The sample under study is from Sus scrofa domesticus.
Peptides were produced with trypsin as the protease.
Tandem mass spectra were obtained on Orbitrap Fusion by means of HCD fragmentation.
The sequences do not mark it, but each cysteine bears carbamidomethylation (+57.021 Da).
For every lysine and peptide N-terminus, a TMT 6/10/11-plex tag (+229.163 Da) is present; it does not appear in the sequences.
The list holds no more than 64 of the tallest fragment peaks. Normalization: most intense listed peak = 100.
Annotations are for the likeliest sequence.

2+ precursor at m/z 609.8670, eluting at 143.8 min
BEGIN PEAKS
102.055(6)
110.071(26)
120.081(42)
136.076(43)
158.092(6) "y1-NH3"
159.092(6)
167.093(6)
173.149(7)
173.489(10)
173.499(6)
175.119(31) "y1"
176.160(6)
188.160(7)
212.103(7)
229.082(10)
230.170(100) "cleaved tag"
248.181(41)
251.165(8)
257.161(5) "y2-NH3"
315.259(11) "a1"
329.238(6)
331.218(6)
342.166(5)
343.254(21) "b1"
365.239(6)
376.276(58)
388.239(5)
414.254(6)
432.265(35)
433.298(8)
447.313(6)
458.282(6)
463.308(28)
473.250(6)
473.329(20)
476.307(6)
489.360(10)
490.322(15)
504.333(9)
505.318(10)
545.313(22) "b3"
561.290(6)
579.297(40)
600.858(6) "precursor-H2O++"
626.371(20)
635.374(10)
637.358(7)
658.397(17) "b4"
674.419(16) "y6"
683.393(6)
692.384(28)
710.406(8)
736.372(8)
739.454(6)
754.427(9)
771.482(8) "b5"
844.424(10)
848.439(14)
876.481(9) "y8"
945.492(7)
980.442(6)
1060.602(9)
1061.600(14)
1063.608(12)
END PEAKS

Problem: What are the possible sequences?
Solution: {"ISDLLSSVR": "99%"}

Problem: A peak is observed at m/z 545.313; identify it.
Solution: The identity of the m/z 545.313 peak is b3: the first 3 residues (ISD), charge 1+.